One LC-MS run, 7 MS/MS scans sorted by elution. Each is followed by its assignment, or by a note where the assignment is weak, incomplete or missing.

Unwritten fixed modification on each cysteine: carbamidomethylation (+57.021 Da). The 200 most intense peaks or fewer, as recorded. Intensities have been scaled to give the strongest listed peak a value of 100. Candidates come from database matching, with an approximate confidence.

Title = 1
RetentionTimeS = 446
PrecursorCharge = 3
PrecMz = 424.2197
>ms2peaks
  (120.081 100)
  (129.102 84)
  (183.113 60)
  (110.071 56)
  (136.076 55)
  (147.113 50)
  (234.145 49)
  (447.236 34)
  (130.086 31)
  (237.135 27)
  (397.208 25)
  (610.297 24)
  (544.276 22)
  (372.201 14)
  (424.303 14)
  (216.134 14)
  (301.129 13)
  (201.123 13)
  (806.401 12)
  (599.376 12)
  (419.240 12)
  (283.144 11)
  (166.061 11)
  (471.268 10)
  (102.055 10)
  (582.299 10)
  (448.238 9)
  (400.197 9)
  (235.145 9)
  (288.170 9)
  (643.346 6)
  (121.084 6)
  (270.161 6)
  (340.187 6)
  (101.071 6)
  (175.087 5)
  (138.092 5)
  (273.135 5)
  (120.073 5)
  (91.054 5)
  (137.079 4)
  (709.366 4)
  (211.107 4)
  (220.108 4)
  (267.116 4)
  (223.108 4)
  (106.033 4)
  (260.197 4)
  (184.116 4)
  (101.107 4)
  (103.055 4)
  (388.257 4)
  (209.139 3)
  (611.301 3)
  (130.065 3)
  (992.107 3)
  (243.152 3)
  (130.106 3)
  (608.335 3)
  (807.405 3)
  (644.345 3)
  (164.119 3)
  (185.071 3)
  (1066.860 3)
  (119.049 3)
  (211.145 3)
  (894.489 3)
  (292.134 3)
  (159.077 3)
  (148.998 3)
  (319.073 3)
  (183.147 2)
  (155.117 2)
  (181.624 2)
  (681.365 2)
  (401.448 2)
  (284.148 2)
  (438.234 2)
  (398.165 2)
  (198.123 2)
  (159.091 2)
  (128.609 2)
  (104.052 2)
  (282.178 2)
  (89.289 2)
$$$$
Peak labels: Imm-K at 101.107 | a1 at 102.055 | Imm-H at 110.071 | Imm-F at 120.081 | Imm-F iso1 at 121.084 | y1-18 at 129.102 | y1-17 at 130.086 | y1-18 iso1 at 130.106 | Imm-Y at 136.076 | Imm-Y iso1 at 137.079 | y1 at 147.113 | a2 at 201.123 | int VH-28 at 209.139 | b2-18 at 211.107 | y2-18 at 216.134 | y2 at 234.145 | int VH at 237.135 | int HY-28 at 273.135 | int HY at 301.129 | y3 at 397.208 | int VHY at 400.197 | b4-18 at 447.236 | b4-18 iso1 at 448.238 | y4 at 544.276 | b5-18 at 610.297 | b5-18 iso1 at 611.301 | y5 at 643.346 | y5 iso1 at 644.345 | b6-18 at 709.366 | y6 at 806.401 | y6 iso1 at 807.405
Rank 1: EVVHYVFYSK [secure, 99%]
Modified residues: none
Elemental formula: C62H87N13O16
Calculated mass: 1269.6394 Da
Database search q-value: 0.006

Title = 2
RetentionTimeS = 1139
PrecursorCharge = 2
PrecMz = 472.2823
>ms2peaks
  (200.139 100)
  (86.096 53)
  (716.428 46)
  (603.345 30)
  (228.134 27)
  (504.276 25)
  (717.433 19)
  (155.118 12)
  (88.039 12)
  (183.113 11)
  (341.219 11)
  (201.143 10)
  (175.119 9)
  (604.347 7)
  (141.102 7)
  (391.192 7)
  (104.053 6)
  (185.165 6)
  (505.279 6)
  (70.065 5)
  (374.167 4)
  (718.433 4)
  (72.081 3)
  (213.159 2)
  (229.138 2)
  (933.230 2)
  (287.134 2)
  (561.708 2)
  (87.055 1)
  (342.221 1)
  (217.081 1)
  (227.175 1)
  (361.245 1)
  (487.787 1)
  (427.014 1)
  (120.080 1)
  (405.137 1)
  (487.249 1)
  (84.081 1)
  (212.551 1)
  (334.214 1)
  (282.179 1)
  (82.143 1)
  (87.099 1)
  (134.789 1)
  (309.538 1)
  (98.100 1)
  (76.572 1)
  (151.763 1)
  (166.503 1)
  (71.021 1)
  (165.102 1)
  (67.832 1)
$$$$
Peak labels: Imm-V at 72.081 | Imm-L/I at 86.096 | a1 at 87.055 | Imm-L/I iso1 at 87.099 | y1 at 175.119 | int LV-28 at 185.165 | a2 at 200.139 | a2 iso1 at 201.143 | int LV at 213.159 | int SE at 217.081 | int IL at 227.175 | b2 at 228.134 | b2 iso1 at 229.138 | y2-17 at 287.134 | b3 at 341.219 | b3 iso1 at 342.221 | y3-17 at 374.167 | y3 at 391.192 | y4-17 at 487.249 | y4 at 504.276 | y4 iso1 at 505.279 | y5 at 603.345 | y5 iso1 at 604.347 | y6 at 716.428 | y6 iso1 at 717.433 | y6 iso2 at 718.433
Rank 1: NILVLSER [secure, 99%]
Modified residues: none
Elemental formula: C41H74N12O13
Calculated mass: 942.5498 Da
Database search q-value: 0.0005

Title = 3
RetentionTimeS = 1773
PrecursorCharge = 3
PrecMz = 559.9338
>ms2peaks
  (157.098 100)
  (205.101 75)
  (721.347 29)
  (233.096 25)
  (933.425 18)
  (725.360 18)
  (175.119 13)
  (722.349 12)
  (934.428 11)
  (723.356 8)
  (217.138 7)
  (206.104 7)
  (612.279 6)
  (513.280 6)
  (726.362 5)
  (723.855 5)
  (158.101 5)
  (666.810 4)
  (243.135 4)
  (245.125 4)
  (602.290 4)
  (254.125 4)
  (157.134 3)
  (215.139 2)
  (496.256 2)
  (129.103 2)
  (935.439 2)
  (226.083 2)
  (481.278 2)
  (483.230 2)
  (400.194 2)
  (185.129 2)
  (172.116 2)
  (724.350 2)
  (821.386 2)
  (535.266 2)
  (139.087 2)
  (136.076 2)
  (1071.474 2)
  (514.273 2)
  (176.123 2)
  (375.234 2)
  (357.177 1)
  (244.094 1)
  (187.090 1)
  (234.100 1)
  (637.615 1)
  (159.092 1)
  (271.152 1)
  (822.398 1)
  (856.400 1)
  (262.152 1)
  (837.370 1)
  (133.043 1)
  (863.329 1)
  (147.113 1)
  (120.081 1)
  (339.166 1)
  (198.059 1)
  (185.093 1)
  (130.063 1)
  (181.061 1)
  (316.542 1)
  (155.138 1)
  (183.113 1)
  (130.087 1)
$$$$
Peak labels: Imm-C(cam) at 133.043 | Imm-W at 159.092 | y1 at 175.119 | y1 iso1 at 176.123 | a2 at 205.101 | a2 iso1 at 206.104 | int IE-28 at 215.139 | int EN-18 at 226.083 | b2 at 233.096 | b2 iso1 at 234.100 | int IE at 243.135 | int EN at 244.094 | y2-17 at 245.125 | y2 at 262.152 | int NR at 271.152 | int IEN-18 at 339.166 | int IEN at 357.177 | y3 at 375.234 | int ENR at 400.194 | int NRPD at 483.230 | int IENR at 513.280 | y4 at 535.266 | y9^2 at 602.290 | y10^2 at 666.810 | y5 at 721.347 | y5 iso1 at 722.349 | y5 iso2 at 723.356 | y7 at 933.425 | y7 iso1 at 934.428 | y7 iso2 at 935.439
Rank 1: TMIENRPDWCLSR [secure, 99%]
Modified residues: only the fixed ones
Elemental formula: C70H112N22O22S2
Calculated mass: 1676.7763 Da
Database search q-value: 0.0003

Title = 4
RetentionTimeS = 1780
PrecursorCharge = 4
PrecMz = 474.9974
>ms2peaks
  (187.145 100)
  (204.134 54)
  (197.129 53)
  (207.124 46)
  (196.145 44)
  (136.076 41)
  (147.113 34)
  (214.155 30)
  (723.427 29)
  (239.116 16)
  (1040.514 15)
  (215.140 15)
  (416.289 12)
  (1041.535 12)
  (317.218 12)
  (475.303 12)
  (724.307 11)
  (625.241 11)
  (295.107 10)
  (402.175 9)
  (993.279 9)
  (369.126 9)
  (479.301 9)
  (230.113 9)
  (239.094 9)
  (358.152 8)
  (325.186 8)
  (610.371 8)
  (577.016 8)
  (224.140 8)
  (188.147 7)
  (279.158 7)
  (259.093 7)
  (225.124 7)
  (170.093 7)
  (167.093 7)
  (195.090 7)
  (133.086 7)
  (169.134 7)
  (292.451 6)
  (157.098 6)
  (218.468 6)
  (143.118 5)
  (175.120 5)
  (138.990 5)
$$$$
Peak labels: Imm-Y at 136.076 | y1 at 147.113 | y2 at 204.134 | a2 at 214.155 | b2-18 at 224.140 | b2-17 at 225.124 | y3 at 317.218 | b3-18 at 325.186 | int YTH at 402.175 | y4 at 416.289 | y6 at 610.371 | int PSDMGH at 625.241 | y10 at 1040.514 | b9 at 1041.535
Rank 1: QITIYTHPSDMGHVIGK [probable, 90%]
Modified residues: none
Elemental formula: C84H133N23O25S
Calculated mass: 1895.9564 Da
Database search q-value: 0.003

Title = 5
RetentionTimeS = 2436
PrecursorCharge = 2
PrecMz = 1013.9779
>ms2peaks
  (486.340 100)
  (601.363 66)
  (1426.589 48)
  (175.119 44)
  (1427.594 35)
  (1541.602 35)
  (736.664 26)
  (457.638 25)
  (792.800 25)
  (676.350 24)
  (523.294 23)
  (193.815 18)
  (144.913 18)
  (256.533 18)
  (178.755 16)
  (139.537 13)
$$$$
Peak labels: y1 at 175.119 | y4 at 486.340 | y5 at 601.363 | b12 at 1426.589 | b12 iso1 at 1427.594 | b13 at 1541.602
Rank 1: NASTTECYREVDDVLVR [uncertain, 60%]; something unlisted [uncertain, 40%]

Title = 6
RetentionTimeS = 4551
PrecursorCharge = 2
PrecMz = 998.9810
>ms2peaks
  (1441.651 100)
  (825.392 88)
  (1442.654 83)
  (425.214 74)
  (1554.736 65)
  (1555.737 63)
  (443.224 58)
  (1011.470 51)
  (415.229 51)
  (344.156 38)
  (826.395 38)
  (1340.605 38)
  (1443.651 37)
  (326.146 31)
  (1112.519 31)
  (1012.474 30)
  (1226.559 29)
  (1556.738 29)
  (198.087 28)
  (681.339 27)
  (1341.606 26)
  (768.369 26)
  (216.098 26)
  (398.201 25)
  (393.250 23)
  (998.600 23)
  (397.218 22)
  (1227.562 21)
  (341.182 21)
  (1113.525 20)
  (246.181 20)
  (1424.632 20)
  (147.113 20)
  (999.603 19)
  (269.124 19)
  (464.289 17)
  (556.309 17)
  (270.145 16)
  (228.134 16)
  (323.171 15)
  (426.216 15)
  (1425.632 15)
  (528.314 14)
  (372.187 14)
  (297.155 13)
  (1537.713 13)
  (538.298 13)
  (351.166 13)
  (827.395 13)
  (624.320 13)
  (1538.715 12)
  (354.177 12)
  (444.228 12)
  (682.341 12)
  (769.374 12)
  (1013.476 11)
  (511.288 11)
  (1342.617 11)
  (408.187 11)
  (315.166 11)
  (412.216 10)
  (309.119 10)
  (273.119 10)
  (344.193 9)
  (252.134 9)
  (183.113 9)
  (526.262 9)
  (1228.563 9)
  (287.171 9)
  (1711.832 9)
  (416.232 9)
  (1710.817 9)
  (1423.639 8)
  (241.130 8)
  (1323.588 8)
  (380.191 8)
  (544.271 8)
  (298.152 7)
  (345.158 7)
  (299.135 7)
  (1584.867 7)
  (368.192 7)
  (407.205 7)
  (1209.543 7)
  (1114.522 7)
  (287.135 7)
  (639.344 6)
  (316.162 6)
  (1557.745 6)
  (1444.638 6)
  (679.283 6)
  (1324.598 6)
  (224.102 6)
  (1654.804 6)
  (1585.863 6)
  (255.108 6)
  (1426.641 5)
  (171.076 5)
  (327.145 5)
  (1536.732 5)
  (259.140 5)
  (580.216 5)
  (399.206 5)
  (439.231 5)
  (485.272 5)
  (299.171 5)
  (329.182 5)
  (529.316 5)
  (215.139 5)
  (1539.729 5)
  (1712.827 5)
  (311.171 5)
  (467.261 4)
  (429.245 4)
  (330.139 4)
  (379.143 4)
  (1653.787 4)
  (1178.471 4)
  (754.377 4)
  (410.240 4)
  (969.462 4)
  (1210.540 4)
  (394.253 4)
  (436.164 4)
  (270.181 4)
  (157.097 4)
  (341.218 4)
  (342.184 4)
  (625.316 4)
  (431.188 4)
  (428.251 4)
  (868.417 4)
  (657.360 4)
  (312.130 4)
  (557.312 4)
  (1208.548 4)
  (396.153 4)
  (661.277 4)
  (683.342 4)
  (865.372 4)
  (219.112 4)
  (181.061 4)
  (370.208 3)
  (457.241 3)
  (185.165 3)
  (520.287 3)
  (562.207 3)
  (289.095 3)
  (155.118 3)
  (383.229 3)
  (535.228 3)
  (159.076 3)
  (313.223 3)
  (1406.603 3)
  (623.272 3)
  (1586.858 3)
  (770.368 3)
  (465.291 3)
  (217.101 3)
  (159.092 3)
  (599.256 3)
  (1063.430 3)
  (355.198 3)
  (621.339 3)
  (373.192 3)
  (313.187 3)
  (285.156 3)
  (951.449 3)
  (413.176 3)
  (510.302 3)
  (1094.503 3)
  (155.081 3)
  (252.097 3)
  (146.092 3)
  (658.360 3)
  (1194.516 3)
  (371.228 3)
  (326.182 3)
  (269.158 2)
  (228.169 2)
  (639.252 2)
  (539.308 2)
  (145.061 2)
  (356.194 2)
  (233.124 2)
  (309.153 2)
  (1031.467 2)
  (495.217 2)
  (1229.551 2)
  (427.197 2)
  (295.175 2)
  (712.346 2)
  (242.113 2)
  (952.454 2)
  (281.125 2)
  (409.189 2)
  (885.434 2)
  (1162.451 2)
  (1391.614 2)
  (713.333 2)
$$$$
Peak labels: int GS at 145.061 | y1 at 147.113 | int GV at 157.097 | int SA at 159.076 | Imm-W at 159.092 | b3-18 at 198.087 | int IT at 215.139 | b3 at 216.098 | b3 iso1 at 217.101 | int AF at 219.112 | int AGV at 228.134 | y2-18 at 228.169 | y2 at 246.181 | a4 at 259.140 | b4-18 at 269.124 | int GVI at 270.181 | int GSAG at 273.119 | b4 at 287.135 | int GCA at 289.095 | int ITN-18 at 311.171 | int TNN-18 at 312.130 | int SAGV at 315.166 | a5 at 316.162 | b5-18 at 326.146 | int TWG-18 at 327.145 | int ITN at 329.182 | int TNN at 330.139 | int AGVI at 341.218 | b5 at 344.156 | int TWG at 345.158 | int GVIT at 371.228 | int CAF at 379.143 | y3 at 393.250 | y3 iso1 at 394.253 | a6 at 415.229 | a6 iso1 at 416.232 | b6-18 at 425.214 | b6-18 iso1 at 426.216 | int VITN at 428.251 | int TNNT at 431.188 | int GCAF at 436.164 | b6 at 443.224 | b6 iso1 at 444.228 | y4 at 464.289 | y4 iso1 at 465.291 | a7 at 528.314 | a7 iso1 at 529.316 | b7-18 at 538.298 | b7 at 556.309 | b7 iso1 at 557.312 | y5 at 624.320 | b8-18 at 639.344 | b8 at 657.360 | b8 iso1 at 658.360 | y6 at 681.339 | y6 iso1 at 682.341 | y6 iso2 at 683.342 | b9-17 at 754.377 | y7 at 768.369 | y7 iso1 at 769.374 | y8 at 825.392 | y8 iso1 at 826.395 | y8 iso2 at 827.395 | b10-17 at 868.417 | b10 at 885.434 | b11-17 at 969.462 | y9 at 1011.470 | y9 iso1 at 1012.474 | y9 iso2 at 1013.476 | y10-18 at 1094.503 | y10 at 1112.519 | y10 iso1 at 1113.525 | y10 iso2 at 1114.522 | y11-18 at 1208.548 | y11-17 at 1209.543 | y11-17 iso1 at 1210.540 | y11 at 1226.559 | y11 iso1 at 1227.562 | y11 iso2 at 1228.563 | y12-17 at 1323.588 | y12-17 iso1 at 1324.598 | y12 at 1340.605 | y12 iso1 at 1341.606 | y12 iso2 at 1342.617 | y13-18 at 1423.639 | y13-17 at 1424.632 | y13-17 iso1 at 1425.632 | y13-17 iso2 at 1426.641 | y13 at 1441.651 | y13 iso1 at 1442.654 | y13 iso2 at 1443.651 | y14-18 at 1536.732 | y14-17 at 1537.713 | y14-17 iso1 at 1538.715 | y14-17 iso2 at 1539.729 | y14 at 1554.736 | y14 iso1 at 1555.737 | y14 iso2 at 1556.738 | y14 iso3 at 1557.745 | y16 at 1710.817 | y16 iso1 at 1711.832 | y16 iso2 at 1712.827
Rank 1: AGSAGVITNNTWGSGCAFVK [secure, 99%]
Modified residues: only the fixed ones
Elemental formula: C86H133N25O28S
Calculated mass: 1995.9473 Da
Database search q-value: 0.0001

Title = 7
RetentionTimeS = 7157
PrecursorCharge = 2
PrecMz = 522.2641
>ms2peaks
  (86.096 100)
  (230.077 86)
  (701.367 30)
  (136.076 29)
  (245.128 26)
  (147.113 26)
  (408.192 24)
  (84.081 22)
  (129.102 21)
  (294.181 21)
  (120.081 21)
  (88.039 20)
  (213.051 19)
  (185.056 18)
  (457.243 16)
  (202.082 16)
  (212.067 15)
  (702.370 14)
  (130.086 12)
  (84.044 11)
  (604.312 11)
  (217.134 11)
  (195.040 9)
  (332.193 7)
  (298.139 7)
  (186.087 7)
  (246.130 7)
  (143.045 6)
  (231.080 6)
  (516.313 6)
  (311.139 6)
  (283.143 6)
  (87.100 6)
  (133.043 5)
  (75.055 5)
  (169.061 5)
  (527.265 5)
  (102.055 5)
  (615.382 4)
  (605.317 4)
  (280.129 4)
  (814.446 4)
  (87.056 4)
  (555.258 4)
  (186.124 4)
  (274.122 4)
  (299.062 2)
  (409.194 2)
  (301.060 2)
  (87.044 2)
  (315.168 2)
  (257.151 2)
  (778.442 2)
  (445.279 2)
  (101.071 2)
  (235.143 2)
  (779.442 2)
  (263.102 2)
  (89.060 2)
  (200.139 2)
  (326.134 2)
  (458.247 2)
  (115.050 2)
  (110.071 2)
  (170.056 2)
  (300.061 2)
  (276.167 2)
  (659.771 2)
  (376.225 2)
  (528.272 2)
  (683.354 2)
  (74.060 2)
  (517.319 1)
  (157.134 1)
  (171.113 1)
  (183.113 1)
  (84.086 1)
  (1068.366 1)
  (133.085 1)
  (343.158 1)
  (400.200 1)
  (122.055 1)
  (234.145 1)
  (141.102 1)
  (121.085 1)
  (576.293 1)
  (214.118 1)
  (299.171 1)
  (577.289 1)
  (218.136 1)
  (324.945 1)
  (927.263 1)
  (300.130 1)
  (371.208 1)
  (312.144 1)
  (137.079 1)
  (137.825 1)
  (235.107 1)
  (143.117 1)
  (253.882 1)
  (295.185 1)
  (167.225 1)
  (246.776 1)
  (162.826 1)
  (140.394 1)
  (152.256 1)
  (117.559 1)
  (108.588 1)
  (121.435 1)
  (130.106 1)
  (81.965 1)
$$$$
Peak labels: Imm-K-17 at 84.081 | Imm-L/I at 86.096 | Imm-N at 87.056 | Imm-L/I iso1 at 87.100 | a1 at 88.039 | Imm-F at 120.081 | Imm-F iso1 at 121.085 | y1-18 at 129.102 | y1-17 at 130.086 | y1-18 iso1 at 130.106 | Imm-Y at 136.076 | Imm-Y iso1 at 137.079 | y1 at 147.113 | a2 at 202.082 | b2-18 at 212.067 | b2-17 at 213.051 | int PF-28 at 217.134 | int PF-28 iso1 at 218.136 | b2 at 230.077 | b2 iso1 at 231.080 | int PF at 245.128 | int PF iso1 at 246.130 | int FY-28 at 283.143 | y2 at 294.181 | y2 iso1 at 295.185 | int FY at 311.139 | int FY iso1 at 312.144 | a3 at 315.168 | b3-17 at 326.134 | b3 at 343.158 | int PFY at 408.192 | int PFY iso1 at 409.194 | y3 at 457.243 | y3 iso1 at 458.247 | int PFYF at 555.258 | y4 at 604.312 | y4 iso1 at 605.317 | y5 at 701.367 | y5 iso1 at 702.370 | y6 at 814.446
Rank 1: DNLPFYFK [secure, 99%]
Modified residues: none
Elemental formula: C52H70N10O13
Calculated mass: 1042.5124 Da
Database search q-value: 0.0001

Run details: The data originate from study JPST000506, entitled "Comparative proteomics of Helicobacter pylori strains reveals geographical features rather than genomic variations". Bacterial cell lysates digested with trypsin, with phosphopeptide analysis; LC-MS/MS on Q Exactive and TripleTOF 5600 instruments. The sample: organism: Helicobacter pylori. The enzyme used for digestion was trypsin.